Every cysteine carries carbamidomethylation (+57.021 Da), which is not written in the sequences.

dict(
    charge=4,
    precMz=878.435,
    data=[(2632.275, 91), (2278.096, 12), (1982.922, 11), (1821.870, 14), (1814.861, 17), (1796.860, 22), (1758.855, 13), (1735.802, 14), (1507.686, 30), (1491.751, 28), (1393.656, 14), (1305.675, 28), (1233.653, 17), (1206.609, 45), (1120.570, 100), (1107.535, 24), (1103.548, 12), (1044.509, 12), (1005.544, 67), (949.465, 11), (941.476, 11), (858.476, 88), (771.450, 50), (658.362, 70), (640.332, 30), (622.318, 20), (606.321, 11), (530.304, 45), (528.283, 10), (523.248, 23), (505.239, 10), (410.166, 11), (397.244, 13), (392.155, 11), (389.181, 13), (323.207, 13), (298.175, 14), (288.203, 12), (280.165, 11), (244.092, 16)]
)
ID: ENPSLVMPPKPADHTAEWYNIDFSLQNQLR (prob. 90%)
Mods: none | Molecular formula: C157H236N42O48S | Monoisotopic mass: 3509.7038 Da | Explained intensity: 64% | Source protein: Protein flightless-1 homolog (Flii, Q5RKI5) | Protein positions: 372-401 | Taxon: Rattus norvegicus | Neutral mass: 3509.711 Da | Residues the ladder does not order: E1-N2, P3-V6, M7-E17, W18-N20, N27-Q28, L29-R30
Marked peaks:
ion	m/z
y(2)	288.203
y(4)	530.304
y(5)	658.362
y(6)	771.450
y(7)	858.476
y(8)	1005.544
y(9)	1120.570
y(10)	1233.653
b(2)	244.092
b(6)	640.332
b(17)	1814.861
y(9)-NH3	1103.548
b(4)-H2O	410.166
b(5)-H2O	523.248
b(6)-H2O	622.318
b(17)-H2O	1796.860
b(18)-H2O	1982.922
int. PSL-H2O	280.165
int. PSL	298.175
int. PPK	323.207
int. PSLV	397.244
int. PSLVM	528.283
int. PPKPAD	606.321

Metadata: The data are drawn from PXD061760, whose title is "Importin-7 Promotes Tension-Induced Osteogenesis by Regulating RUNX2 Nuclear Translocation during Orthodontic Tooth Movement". The sample comes from Rattus norvegicus. The sample: material: bone marrow mesenchymal stem cells (lysate); pull-down: anti-IPO7 antibody; extract: immunoprecipitate. Peptides were generated by digestion with trypsin. Which instrument? Q Exactive. Peaks come from MaxQuant's processed lists, in which most multiply charged fragments are given as 1+.